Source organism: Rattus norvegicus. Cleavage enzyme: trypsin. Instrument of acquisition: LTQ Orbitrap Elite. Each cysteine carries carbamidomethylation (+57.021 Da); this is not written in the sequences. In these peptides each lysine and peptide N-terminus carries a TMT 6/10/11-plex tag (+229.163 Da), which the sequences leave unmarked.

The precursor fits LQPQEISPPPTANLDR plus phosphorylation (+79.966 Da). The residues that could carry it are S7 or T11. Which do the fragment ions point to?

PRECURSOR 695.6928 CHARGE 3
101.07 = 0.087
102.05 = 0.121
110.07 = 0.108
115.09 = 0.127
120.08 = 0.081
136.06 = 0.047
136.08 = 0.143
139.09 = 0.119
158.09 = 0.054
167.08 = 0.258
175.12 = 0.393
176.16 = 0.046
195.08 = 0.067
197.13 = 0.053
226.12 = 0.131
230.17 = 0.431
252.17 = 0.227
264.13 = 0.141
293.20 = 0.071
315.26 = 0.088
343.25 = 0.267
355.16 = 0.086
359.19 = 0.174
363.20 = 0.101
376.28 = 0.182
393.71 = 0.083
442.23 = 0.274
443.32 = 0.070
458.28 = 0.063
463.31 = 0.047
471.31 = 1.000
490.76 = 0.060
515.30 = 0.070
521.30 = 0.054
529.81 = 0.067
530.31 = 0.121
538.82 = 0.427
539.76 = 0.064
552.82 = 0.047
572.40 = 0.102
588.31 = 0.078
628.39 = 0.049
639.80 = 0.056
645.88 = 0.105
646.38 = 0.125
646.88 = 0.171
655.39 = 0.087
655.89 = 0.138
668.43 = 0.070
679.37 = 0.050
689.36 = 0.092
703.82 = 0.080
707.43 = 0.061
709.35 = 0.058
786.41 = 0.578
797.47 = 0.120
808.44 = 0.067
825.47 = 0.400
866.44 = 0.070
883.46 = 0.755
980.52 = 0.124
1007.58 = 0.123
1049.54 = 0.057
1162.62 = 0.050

S7 bears the modification, and the peptide is LQPQEIS[+79.9663]PPPTANLDR. Supporting ion data: y8^2 at 442.23, y7 at 786.41 and y8 at 883.46. Fit: S7, not T11.

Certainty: 0.99
Peak assignments: 471.31 -> b2, 883.46 -> y8, 786.41 -> y7, 230.17 -> tag ion, 825.47 -> b5, 175.12 -> y1, 442.23 -> y8^2, 343.25 -> b1, 226.12 -> internal QP, 980.52 -> y9, 1007.58 -> b7-H3PO4, 102.05 -> immonium E, 797.47 -> a5, 689.36 -> y6, 315.26 -> a1, 101.07 -> immonium Q, 355.16 -> internal PQE, 393.71 -> y7^2, 588.31 -> y5, 866.44 -> y8-NH3, 443.32 -> a2, 808.44 -> b5-NH3, 490.76 -> y9^2, 1049.54 -> y10-H3PO4, 158.09 -> y1-NH3, 1162.62 -> y11-H3PO4